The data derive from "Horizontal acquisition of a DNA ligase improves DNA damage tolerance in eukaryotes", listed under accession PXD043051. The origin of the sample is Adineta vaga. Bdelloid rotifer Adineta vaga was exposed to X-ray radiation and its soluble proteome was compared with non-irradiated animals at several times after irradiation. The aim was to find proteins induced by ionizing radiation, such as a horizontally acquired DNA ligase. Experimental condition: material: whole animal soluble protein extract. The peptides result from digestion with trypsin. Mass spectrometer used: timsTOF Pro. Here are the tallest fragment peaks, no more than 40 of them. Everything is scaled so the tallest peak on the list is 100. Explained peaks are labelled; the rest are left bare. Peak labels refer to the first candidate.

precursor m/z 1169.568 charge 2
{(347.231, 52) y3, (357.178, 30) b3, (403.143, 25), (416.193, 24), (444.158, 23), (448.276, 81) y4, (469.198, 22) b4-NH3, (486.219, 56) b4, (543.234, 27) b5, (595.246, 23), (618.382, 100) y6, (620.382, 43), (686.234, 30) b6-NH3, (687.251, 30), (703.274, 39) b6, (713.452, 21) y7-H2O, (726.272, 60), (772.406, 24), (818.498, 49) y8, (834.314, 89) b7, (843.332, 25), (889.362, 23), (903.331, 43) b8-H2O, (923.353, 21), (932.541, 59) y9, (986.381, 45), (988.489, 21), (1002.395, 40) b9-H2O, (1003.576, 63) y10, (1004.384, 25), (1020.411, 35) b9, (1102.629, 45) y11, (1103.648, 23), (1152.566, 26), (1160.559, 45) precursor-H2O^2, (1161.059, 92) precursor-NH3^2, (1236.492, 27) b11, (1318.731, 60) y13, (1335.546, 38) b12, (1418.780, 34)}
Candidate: QDLEGC[Carbamidomethyl]MSVSEVANSLGLTSLK, tentative, 50% or QDLEGC[Carbamidomethyl]MSVSEVANSIGLTSLK, tentative, 50%
The sequence fits with Ile and with Leu.